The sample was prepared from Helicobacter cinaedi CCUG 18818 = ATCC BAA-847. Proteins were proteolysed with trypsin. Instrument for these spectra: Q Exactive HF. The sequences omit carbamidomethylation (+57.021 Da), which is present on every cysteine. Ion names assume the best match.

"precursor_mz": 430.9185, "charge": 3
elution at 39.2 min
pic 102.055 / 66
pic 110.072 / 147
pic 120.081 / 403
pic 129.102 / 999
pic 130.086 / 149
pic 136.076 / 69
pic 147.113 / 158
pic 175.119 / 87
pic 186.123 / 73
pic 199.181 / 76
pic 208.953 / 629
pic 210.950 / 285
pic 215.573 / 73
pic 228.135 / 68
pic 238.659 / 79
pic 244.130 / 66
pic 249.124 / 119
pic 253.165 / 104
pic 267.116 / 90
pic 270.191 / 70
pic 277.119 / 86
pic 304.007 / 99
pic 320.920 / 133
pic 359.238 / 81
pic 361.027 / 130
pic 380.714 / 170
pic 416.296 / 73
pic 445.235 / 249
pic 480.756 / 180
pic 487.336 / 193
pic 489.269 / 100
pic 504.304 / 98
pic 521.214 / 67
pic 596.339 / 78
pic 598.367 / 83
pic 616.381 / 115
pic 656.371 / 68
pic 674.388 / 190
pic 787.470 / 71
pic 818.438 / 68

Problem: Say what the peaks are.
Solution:
y1 +K: 147.11
y4 +DLN: 489.27
y7 +IGK: 787.47
y10++ +KEF: 596.34
b6: 674.39
y1-H2O: 129.10
y1-NH3: 130.09
y2-NH3: 244.13
b6-H2O: 656.37
imm. E: 102.06
imm. F: 120.08

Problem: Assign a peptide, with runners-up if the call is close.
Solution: VKEFIGKDLNK (0.99)
Likely co-fragmented peptide: LRPHQQEAFEAIRK (4+), giving b2 270.19, y3 416.30, y4 487.34, b4 504.30, y5 616.38